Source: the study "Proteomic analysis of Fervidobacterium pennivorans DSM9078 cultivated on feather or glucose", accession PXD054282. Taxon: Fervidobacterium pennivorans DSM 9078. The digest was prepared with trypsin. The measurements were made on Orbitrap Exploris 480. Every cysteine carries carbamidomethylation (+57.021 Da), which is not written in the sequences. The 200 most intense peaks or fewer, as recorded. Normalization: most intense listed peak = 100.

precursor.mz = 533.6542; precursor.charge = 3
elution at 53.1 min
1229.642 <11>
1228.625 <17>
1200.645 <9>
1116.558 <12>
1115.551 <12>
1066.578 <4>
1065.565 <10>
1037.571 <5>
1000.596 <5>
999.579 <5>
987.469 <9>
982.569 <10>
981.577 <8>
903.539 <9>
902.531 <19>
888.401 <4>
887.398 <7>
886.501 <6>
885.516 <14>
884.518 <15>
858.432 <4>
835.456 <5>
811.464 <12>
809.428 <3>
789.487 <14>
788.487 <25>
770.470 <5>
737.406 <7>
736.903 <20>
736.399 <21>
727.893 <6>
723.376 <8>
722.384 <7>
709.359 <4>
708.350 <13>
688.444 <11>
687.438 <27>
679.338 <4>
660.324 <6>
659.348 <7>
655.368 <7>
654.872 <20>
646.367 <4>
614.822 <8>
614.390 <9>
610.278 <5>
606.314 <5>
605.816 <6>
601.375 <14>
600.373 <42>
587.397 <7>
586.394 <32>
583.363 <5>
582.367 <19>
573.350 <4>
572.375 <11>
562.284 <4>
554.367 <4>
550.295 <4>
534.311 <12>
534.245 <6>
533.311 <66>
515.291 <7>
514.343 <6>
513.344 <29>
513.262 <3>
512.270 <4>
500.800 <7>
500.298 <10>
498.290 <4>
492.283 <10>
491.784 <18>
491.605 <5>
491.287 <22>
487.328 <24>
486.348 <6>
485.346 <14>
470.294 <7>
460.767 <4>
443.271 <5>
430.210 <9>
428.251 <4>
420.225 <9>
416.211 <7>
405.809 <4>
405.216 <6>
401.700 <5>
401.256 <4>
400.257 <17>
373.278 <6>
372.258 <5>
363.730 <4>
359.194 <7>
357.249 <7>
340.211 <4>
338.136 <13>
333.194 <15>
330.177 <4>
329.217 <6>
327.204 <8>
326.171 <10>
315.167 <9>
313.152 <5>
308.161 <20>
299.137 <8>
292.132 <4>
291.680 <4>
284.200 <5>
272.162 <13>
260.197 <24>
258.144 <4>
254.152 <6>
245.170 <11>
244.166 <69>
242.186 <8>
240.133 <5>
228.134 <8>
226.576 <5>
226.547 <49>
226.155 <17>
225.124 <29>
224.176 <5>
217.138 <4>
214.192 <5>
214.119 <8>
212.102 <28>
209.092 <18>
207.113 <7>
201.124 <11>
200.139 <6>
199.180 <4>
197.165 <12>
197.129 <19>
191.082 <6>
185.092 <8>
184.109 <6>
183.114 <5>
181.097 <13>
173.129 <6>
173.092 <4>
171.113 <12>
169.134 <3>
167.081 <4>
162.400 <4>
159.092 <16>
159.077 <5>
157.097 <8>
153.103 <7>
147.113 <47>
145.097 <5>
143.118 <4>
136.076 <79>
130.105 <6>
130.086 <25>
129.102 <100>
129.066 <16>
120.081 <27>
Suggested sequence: KLSAISPNTTVNIIK (0.99)
Modifications: none
Molecular formula: C71H127N19O22
Calculated mass: 1597.9403 Da
Error: +0.3 ppm
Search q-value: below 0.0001
Measured neutral mass: 1597.941 Da
Order not shown by the fragments: K1-L2
What each peak is:
129.10  y1-H2O
130.09  y1-NH3
130.11  y1-H2O M+1
147.11  y1
214.19  a2
224.18  b2-H2O
242.19  b2
244.17  y4²⁺
254.15  internal LSA-H2O
260.20  y2
272.16  internal LSA
291.68  b6-H2O²⁺
299.14  internal SPN
313.15  internal PNT
315.17  internal TVN
327.20  internal VNI
329.22  b3
340.21  b7-H2O²⁺
359.19  internal SAIS
372.26  a4
373.28  y3
400.26  b4
416.21  internal NTTV
428.25  internal TVNI
470.29  y4-NH3
485.35  a5
486.35  a5 M+1
487.33  y4
491.29  y9-H2O²⁺
491.78  y9-H2O²⁺ M+1
492.28  y9-H2O²⁺ M+2
500.30  y9²⁺
500.80  y9²⁺ M+1
513.34  b5
514.34  b5 M+1
572.38  a6
582.37  b6-H2O
586.39  y5
587.40  y5 M+1
600.37  b6
601.38  b6 M+1
687.44  y6
688.44  y6 M+1
770.47  y7-H2O
788.49  y7
789.49  y7 M+1
811.46  b8
884.52  y8-H2O
885.52  y8-H2O M+1
902.53  y8
903.54  y8 M+1
981.58  y9-H2O
982.57  y9-NH3
999.58  y9